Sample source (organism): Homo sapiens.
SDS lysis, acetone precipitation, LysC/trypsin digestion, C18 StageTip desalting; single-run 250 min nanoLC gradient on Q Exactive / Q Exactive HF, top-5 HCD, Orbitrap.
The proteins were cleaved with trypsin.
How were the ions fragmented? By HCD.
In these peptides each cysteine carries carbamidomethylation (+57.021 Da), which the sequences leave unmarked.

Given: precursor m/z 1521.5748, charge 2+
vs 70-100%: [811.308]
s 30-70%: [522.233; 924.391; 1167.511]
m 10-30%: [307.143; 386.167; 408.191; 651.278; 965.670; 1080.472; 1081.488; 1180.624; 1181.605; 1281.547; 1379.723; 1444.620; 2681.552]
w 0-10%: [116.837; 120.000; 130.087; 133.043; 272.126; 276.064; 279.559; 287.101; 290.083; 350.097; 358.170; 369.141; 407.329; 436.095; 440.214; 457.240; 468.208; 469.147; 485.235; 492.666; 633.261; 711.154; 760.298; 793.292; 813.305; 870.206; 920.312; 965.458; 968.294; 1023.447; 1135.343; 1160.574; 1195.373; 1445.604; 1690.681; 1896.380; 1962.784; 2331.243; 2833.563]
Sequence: VNDGVCDCCDGTDEYNSGVICENTCK via the M+1 peak - 0.90
PTMs: only the fixed ones; Chemical formula: C116H181N35O51S5; Calculated mass: 3040.1249 Da; Explained intensity: 69%; Protein: Glucosidase 2 subunit beta (PRKCSH, P14314); Location: 92-117; Species: Homo sapiens
Fragment assignments: 811.308: y6; 924.391: y7; 1167.511: y10; 522.233: y4; 1080.472: y9; 1281.547: y11; 408.191: y3; 651.278: y5; 307.143: y2; 386.167: b4; 1444.620: y12; 457.240: a5; 485.235: b5; 436.095: internal CDC; 1195.373: b10; 369.141: b4-NH3; 633.261: y5-H2O; 760.298: b7; 133.043: Imm-C(cam); 793.292: y6-H2O; 276.064: internal CD; 287.101: internal NDG; 468.208: b5-NH3; 272.126: internal DGV; 130.087: y1-NH3; 290.083: internal CE; 358.170: a4